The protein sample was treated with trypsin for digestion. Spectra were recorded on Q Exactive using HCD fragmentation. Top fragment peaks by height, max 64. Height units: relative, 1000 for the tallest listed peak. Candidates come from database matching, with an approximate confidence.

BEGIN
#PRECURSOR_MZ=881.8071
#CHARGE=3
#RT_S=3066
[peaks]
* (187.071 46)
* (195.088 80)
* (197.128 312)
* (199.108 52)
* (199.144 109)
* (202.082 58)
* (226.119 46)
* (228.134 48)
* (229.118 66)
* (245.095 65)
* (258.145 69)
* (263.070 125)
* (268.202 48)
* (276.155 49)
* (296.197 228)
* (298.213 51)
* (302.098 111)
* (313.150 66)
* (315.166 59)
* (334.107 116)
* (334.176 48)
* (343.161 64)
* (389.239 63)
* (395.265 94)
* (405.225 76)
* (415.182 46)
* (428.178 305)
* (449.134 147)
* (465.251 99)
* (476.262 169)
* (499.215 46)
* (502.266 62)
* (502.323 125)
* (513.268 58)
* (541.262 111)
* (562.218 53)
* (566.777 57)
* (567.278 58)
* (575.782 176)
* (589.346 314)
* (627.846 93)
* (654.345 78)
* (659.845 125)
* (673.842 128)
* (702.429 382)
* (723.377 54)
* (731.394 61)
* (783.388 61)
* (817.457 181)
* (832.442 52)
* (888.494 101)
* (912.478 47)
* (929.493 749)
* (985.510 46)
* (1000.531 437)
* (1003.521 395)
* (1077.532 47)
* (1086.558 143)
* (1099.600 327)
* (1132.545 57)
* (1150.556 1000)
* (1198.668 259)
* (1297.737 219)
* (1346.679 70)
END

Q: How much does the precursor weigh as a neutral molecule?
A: 2642.399 Da = 3 × (m/z − 1.00728).

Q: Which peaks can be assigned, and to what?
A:
1150.556,b11
929.493,y8
1000.531,y9
1003.521,b10
702.429,b7
1099.600,y10
589.346,b6
197.128,int PV
428.178,int PTND
1198.668,y11
296.197,int PVV
1297.737,y12
817.457,b8
575.782,b11 2+
476.262,b5
449.134,int DADM(ox)
1086.558,b11-CH4SO
673.842,b13 2+
263.070,int DM(ox)
502.323,y4
334.107,int ADM(ox)
541.262,int PTNDL
302.098,int DAD
199.144,int VV
888.494,b9
465.251,y8 2+
395.265,int PLAL
195.088,b2
654.345,int PTNDLL
405.225,b4
1346.679,b13
258.145,y2-H2O
229.118,int ID
313.150,int PTN
245.095,int M(ox)P
343.161,int NDL
389.239,y3
502.266,b10 2+
731.394,y6
567.278,b11-H2O 2+ isotope
1132.545,b11-H2O
566.777,b11-H2O 2+
723.377,b14 2+
832.442,y7
199.108,int PT
298.213,int LAL
276.155,y2
187.071,int DA
985.510,b10-H2O
415.182,int IDAD

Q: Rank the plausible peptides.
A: HGPLALIDADM(ox)PVVVVAPTNDLLEK
Confidence: 99%
Other possibilities: -

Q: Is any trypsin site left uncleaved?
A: It has none.

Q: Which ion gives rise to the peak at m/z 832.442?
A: The ion at m/z 832.442 is y7, corresponding to the last 7 residues (TNDLLEK), charge 1+.